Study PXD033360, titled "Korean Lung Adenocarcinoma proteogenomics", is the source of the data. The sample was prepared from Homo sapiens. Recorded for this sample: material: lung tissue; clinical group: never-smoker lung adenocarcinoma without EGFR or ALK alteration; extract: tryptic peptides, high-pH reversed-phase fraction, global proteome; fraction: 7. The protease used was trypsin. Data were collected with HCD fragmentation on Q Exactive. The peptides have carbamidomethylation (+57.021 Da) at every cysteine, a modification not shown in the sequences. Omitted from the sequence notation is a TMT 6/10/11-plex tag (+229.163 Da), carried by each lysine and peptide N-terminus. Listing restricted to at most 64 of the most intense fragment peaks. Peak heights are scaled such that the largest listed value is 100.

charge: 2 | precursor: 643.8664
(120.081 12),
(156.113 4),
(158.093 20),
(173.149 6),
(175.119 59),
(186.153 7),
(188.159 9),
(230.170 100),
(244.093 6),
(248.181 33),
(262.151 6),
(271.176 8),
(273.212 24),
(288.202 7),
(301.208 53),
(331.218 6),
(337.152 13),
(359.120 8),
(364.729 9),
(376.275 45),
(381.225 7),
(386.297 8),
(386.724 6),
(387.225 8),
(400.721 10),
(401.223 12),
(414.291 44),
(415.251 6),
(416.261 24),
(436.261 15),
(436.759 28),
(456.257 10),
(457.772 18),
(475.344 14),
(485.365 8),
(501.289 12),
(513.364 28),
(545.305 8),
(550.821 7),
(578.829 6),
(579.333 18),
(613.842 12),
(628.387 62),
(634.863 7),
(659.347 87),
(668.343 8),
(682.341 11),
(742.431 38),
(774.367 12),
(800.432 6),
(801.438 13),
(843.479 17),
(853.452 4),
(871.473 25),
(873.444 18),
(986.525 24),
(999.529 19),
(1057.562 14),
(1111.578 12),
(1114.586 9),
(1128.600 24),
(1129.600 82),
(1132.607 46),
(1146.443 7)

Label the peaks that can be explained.
158.093 = y1-NH3 | 175.119 = y1 | 230.170 = tag ion | 244.093 = int(NE) | 271.176 = y2-NH3 | 273.212 = a1 | 288.202 = y2 | 301.208 = b1 | 359.120 = int(DNE) | 386.297 = a2 | 414.291 = b2 | 416.261 = y3 | 485.365 = a3 | 513.364 = b3 | 545.305 = y4 | 628.387 = b4 | 634.863 = parent-H2O²⁺ | 659.347 = y5 | 742.431 = b5 | 774.367 = y6 | 843.479 = a6 | 871.473 = b6 | 873.444 = y7 | 986.525 = y8 | 999.529 = b7

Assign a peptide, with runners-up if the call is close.
ALVDNEQLR, near certain

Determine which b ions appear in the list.
b1, b2, b3, b4, b5, b6 and b7.

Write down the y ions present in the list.
y1, y2, y3, y4, y5, y6, y7 and y8.